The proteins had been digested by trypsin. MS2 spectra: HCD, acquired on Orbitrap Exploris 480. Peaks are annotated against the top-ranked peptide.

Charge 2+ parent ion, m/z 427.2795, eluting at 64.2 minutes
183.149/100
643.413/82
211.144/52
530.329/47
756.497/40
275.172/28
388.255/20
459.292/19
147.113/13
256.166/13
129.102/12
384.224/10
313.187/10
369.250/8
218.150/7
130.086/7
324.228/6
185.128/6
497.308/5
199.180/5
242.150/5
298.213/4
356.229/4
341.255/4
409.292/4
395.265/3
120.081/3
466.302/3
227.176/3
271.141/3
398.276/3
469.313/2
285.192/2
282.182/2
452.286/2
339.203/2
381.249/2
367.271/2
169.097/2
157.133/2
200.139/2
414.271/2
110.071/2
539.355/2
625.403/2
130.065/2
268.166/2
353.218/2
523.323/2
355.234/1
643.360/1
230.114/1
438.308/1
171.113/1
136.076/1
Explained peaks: 183.149: a2, 643.413: y7, 211.144: b2, 530.329: y6, 756.497: y8, 275.172: y3, 388.255: y4, 459.292: y5, 147.113: y1, 256.166: IAA internal, 129.102: y1-18, 313.187: AALG internal, 369.250: LIAA internal, 218.150: y2, 130.086: y1-17, 324.228: b3, 185.128: IA internal, 199.180: LI-28 internal, 242.150: ALG internal, 298.213: LIA internal, 395.265: b4, 466.302: b5, 227.176: LI internal, 367.271: a4, 157.133: IA-28 internal, 200.139: y2-18, 438.308: a5, 171.113: LG internal
Peptide: PLIAALGAK [99%]
Modified residues: none
Elemental formula: C40H72N10O10
Explained intensity: 88%
Backbone bonds with an ion: 8 of 8